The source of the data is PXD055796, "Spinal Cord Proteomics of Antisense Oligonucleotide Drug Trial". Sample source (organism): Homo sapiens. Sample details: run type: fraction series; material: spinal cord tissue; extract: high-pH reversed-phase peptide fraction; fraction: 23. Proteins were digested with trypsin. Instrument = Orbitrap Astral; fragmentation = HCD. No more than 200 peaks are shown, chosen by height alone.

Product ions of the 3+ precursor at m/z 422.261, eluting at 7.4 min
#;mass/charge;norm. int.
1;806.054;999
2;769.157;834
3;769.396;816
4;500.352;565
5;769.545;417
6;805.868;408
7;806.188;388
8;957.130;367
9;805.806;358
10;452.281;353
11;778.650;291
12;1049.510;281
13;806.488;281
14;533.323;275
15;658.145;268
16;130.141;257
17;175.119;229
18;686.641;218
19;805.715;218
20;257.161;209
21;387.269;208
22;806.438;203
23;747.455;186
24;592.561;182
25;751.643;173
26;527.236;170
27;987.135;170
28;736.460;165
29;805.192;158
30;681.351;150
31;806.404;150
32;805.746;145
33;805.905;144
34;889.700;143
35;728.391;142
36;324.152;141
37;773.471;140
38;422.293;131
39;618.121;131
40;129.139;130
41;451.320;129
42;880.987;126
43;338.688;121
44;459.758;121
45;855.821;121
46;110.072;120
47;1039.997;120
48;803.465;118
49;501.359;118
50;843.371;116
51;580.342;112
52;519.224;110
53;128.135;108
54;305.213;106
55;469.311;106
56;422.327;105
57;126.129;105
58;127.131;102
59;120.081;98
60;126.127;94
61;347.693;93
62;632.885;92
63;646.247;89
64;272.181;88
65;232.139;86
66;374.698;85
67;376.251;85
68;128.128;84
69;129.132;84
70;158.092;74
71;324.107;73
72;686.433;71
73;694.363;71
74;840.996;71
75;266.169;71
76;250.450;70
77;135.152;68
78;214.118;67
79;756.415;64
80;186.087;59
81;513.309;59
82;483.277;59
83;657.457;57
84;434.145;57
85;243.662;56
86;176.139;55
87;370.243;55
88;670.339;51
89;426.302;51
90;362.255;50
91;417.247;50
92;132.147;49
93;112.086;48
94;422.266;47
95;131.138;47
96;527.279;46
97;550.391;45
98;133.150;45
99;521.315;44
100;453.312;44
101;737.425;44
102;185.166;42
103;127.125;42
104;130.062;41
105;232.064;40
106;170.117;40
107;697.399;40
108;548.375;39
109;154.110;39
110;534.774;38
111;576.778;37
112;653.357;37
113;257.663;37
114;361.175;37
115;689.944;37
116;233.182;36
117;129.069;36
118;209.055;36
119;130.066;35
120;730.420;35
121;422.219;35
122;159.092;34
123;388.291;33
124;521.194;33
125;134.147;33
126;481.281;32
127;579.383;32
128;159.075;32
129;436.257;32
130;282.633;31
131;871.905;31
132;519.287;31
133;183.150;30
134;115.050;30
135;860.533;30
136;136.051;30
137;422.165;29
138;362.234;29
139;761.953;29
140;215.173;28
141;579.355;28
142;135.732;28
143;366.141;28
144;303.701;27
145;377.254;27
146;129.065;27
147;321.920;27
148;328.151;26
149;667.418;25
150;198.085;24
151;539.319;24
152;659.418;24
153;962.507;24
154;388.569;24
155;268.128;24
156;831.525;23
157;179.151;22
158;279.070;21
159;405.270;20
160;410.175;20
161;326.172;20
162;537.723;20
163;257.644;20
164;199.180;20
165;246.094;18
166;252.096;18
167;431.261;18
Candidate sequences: {"(tmtpro)-FQNALLVR": "leaning, 65%", "(tmtpro)-FQNALIVR": "doubtful, 25%"}
Mass alone cannot separate the I and L versions.
Precursor neutral mass: 1263.761 Da
Fragment annotation, assuming the first: y4 (500.35), b1 (452.28), reporter ion (130.14), y1 (175.12), y2-NH3 (257.16), y3 (387.27), reporter ion (129.14), y4 13C (501.36), b2 (580.34), reporter ion (128.14), whole tag (305.21), reporter ion (126.13), reporter ion (127.13), imm(F) (120.08), reporter ion (126.13), prec 2+ (632.89), reporter ion (128.13), reporter ion (129.13), y1-NH3 (158.09), reporter ion (135.15), y3-NH3 (370.24), reporter ion (132.15), imm(R-NH3) (112.09), reporter ion (131.14), reporter ion (133.15), reporter ion (127.13), reporter ion (134.15)